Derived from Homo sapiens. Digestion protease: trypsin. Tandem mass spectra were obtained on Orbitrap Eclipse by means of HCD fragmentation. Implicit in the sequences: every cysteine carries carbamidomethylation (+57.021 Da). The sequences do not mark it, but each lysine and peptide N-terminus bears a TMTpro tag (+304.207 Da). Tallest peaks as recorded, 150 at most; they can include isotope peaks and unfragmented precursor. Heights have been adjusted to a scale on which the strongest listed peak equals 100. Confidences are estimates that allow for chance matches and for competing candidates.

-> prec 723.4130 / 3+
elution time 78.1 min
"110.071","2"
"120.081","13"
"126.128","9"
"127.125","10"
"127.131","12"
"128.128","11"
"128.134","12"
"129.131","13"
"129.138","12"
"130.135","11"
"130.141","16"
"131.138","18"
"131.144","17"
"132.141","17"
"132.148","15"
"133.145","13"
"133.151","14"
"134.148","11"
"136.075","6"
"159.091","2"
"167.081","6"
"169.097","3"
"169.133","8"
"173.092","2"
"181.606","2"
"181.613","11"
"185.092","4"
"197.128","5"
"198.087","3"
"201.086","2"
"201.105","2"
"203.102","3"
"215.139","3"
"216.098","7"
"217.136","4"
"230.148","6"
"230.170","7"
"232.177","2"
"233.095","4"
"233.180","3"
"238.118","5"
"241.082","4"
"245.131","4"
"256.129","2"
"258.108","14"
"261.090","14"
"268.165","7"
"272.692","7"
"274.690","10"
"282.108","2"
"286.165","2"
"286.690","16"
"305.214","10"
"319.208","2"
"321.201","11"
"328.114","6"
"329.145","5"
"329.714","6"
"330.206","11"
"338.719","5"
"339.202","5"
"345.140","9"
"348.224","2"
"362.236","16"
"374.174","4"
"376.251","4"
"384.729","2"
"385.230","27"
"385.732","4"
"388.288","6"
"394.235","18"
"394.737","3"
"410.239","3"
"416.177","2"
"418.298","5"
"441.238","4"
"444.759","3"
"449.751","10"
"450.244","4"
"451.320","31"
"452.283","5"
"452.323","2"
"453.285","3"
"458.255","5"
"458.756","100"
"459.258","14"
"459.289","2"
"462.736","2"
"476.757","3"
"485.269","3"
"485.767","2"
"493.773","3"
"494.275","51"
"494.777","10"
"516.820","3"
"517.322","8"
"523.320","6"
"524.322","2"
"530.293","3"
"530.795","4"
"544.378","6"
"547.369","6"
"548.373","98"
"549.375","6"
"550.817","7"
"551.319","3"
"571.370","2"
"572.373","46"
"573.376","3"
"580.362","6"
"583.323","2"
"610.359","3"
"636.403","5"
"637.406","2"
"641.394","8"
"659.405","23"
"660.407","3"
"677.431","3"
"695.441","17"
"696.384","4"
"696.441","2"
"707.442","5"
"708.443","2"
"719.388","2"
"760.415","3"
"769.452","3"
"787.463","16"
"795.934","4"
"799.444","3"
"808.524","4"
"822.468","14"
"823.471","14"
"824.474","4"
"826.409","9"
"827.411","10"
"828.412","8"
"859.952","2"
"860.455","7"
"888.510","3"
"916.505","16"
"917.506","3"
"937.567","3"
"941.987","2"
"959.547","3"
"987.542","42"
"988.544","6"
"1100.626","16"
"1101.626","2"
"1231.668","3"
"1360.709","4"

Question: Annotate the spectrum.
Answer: [(451.320, "y1"), (548.373, "y2"), (274.690, "y2(2+)"), (695.441, "y3"), (348.224, "y3(2+)"), (808.524, "y4"), (937.567, "y5"), (362.236, "b1"), (459.289, "b2"), (572.373, "b3"), (659.405, "b4"), (787.463, "b5"), (916.505, "b6"), (987.542, "b7"), (1100.626, "b8"), (1231.668, "b9"), (1360.709, "b10"), (677.431, "y3-H2O"), (641.394, "b4-H2O"), (769.452, "b5-H2O"), (544.378, "a3"), (888.510, "a6"), (959.547, "a7"), (329.145, "int QEA"), (345.140, "int SQE"), (374.174, "int LME"), (416.177, "int SQEA"), (120.081, "imm(F)"), (305.214, "cleaved tag"), (126.128, "reporter ion"), (127.125, "reporter ion"), (127.131, "reporter ion"), (128.128, "reporter ion"), (128.134, "reporter ion"), (129.131, "reporter ion"), (129.138, "reporter ion"), (130.135, "reporter ion"), (130.141, "reporter ion"), (131.138, "reporter ion"), (131.144, "reporter ion"), (132.141, "reporter ion"), (132.148, "reporter ion"), (133.145, "reporter ion"), (133.151, "reporter ion"), (134.148, "reporter ion"), (452.323, "y1+i"), (549.375, "y2+i"), (573.376, "b3+i"), (660.407, "b4+i"), (696.441, "y3+i"), (917.506, "b6+i"), (988.544, "b7+i"), (1101.626, "b8+i")]

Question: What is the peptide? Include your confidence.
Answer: GPLSQEALMELFPK
Probability: 0.99

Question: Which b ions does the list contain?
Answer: b1, b2, b3, b4, b5, b6, b7, b8, b9 and b10.

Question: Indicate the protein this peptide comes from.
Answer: Small subunit processome component 20 homolog (UTP20, O75691), residues 620 to 633.